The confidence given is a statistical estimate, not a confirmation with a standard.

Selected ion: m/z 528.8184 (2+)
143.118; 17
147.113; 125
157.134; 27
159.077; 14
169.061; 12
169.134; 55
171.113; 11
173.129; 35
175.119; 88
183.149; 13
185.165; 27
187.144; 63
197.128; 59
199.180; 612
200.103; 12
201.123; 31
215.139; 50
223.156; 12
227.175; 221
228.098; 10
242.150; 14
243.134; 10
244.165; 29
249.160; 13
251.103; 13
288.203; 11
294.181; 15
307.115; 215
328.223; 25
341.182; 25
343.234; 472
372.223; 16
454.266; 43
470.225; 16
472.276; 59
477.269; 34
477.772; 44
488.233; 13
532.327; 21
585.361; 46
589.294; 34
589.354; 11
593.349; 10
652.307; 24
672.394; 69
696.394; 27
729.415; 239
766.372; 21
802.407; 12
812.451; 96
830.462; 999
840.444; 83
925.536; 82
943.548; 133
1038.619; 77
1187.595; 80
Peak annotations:
830.462	y8
199.180	a2
343.234	y3
729.415	y7
227.175	b2
943.548	y9
147.113	y1
812.451	y8-H2O
925.536	y9-H2O
672.394	y6
187.144	int. LT-CO
197.128	int. PV
472.276	b5
169.134	int. PV-CO
215.139	int. LT
585.361	b6
454.266	b5-H2O
173.129	int. SL-CO
201.123	int. SL
696.394	b7-H2O
328.223	b3
159.077	int. TG
243.134	int. LE
Proposed sequence: LLTGSLEPVK
Certainty: high
Modifications: none
Chemical formula: C48H85N11O15
Calculated monoisotopic mass: 1055.6227 Da
Precursor mass error: -0.4 ppm
Intensity explained: 77%
Observed mass: 1055.622 Da
Order taken from the database: P8-V9

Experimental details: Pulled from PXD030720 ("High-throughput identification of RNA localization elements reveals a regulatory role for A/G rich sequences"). organism=Mus musculus. Proteins were cut into peptides with trypsin. These spectra were measured on Q Exactive HF. Fragment m/z values are singly charged equivalents where a charge could be assigned, and as recorded otherwise.